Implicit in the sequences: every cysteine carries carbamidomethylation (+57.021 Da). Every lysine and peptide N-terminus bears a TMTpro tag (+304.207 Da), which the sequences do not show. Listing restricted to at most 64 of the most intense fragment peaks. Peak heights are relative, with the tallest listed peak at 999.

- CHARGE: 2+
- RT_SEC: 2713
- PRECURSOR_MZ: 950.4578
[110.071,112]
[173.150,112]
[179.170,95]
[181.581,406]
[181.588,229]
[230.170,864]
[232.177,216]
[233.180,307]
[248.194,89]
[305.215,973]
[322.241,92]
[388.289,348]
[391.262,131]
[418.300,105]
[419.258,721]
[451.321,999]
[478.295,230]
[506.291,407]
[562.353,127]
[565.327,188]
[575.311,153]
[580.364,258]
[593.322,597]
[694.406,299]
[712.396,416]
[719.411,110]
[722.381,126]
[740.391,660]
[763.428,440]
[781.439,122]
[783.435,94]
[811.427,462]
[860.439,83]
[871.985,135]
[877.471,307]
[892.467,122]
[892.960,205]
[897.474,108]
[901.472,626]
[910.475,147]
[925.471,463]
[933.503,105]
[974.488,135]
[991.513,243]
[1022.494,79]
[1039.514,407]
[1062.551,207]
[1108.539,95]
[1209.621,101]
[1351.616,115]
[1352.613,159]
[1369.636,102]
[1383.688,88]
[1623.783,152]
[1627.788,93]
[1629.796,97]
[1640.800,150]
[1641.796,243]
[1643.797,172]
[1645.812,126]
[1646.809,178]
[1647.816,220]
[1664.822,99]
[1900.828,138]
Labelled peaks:
* 451.321 = y(1)
* 580.364 = y(2)
* 694.406 = y(3)
* 419.258 = b(1)
* 506.291 = b(2)
* 593.322 = b(3)
* 740.391 = b(4)
* 811.427 = b(5)
* 925.471 = b(6)
* 1039.514 = b(7)
* 562.353 = y(2)-H2O
* 763.428 = y(4)-H3PO4
* 877.471 = y(5)-H3PO4
* 991.513 = y(6)-H3PO4
* 1062.551 = y(7)-H3PO4
* 1209.621 = y(8)-H3PO4
* 1383.688 = y(10)-H3PO4
* 575.311 = b(3)-H2O
* 722.381 = b(4)-H2O
* 1022.494 = b(7)-NH3
* 1108.539 = b(8)-H3PO4
* 1351.616 = b(10)-H3PO4
* 391.262 = a(1)
* 478.295 = a(2)
* 565.327 = a(3)
* 712.396 = a(4)
* 783.435 = a(5)
* 897.474 = a(6)
* 901.472 = precursor-H3PO4^2
* 305.215 = cleaved tag
* 1352.613 = b(10)-H3PO4 iso1
Potential peptides:
1. NSSFANNS(+79.97)NEK [almost certain]
Mods: phosphorylation on S8 | Monoisotopic mass: 1898.9021 Da | Share of listed intensity explained: 63% | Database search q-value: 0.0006 | Protein: RING zinc finger protein, putative (PF3D7_0728600, Q8IBH2) | Location: 2055-2065 | Order not fixed by the main ion series: none

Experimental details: The sample derives from Plasmodium falciparum 3D7. Recorded for this sample: strain: 3D7; material: schizonts; treatment: compound 2 for 2 h then washout for 15 min; extract: phosphopeptides (SMOAC TiO2 and Fe-NTA), high pH reversed-phase fraction; tmt mix: PKG-GFP control, pkg T695A and pkg T695E lines (rapamycin treated), 3 biological x 2 technical replicates; fraction: 4. Proteolytic enzyme: trypsin. Mass spectrometer Orbitrap Eclipse, fragmentation HCD.